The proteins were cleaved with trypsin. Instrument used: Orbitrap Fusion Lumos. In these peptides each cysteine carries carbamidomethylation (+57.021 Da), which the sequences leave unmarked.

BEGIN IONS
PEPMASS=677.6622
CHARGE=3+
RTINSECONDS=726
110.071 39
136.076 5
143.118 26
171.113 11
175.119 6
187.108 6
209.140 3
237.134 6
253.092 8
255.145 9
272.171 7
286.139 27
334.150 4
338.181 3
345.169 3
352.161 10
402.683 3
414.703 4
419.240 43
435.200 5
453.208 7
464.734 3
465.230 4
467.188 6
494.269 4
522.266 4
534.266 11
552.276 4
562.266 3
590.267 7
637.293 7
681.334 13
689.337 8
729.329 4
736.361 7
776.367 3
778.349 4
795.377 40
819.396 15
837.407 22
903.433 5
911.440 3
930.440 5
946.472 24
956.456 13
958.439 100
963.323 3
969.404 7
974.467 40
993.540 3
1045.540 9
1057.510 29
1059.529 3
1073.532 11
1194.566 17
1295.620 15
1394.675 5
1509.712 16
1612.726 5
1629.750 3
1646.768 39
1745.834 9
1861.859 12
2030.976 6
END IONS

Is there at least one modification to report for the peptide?
No, none to report.

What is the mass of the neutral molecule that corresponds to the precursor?
In daltons, 2029.965, from (m/z − 1.00728) × 3.

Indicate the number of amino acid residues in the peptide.
It contains 17 residues.

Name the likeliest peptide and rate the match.
- GLDVHDVTHVYNFDFPR (prob. 99%)

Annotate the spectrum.
y1 +R (175.119) | y2 +P (272.171) | y3 +F (419.240) | y4 +D (534.266) | y5 +F (681.334) | y6 +N (795.377) | y7 +Y (958.439) | y8 +V (1057.510) | y9 +H (1194.566) | y10 +T (1295.620) | y11 +V (1394.675) | y12 +D (1509.712) | y13 +H (1646.768) | y14 +V (1745.834) | b2 +GL (171.113) | b3 +D (286.139) | b5 +VH (522.266) | b6 +D (637.293) | b7 +V (736.361) | b8 +T (837.407) | b9 +H (974.467) | b10 +V (1073.532) | b14 (1612.726) | y2-NH3 (255.145) | y6-NH3 (778.349) | y11-NH3^2 (689.337) | y13-NH3 (1629.750) | b8-H2O (819.396) | b9-H2O (956.456) | a2 (143.118) | a5 (494.269) | a9 (946.472) | a10 (1045.540) | precursor (2030.976) | int(VH-CO) (209.140) | int(VH) (237.134) | int(HD) (253.092) | int(VTH) (338.181) | int(DVH) (352.161) | int(HDVT) (453.208) | int(DVHD) (467.188) | Imm-H (110.071) | Imm-Y (136.076)

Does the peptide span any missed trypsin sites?
There are none.